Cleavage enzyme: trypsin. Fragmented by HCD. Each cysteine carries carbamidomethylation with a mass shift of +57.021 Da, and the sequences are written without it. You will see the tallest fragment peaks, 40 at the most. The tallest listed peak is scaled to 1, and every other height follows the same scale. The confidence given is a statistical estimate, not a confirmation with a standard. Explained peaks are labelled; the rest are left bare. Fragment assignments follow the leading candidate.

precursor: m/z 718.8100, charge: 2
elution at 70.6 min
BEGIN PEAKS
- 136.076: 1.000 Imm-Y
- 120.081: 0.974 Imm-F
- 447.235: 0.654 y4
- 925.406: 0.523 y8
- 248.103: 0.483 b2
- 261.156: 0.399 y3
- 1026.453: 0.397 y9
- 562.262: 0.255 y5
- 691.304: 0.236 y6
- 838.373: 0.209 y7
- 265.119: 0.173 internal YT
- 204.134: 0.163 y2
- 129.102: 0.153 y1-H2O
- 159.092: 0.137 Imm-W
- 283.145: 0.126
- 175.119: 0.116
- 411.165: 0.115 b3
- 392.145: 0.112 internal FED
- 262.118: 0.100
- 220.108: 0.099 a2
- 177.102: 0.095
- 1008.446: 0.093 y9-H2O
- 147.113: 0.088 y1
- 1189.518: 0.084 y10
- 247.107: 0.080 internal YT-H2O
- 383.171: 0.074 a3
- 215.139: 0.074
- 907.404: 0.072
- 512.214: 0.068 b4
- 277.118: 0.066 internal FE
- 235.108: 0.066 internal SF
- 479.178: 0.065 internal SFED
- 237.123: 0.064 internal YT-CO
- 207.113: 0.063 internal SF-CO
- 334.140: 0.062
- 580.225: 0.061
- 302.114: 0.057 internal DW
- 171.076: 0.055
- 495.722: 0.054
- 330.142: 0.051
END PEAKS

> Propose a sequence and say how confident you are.
(+43.01)-GFYTSFEDWGGK - 99%

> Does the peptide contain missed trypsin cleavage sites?
Count: 0.

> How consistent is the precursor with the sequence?
Error +0.7 ppm vs. calculated m/z 718.8095.

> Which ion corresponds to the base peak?
The peak at m/z 136.076 comes from Imm-Y, that is, the immonium ion of tyrosine.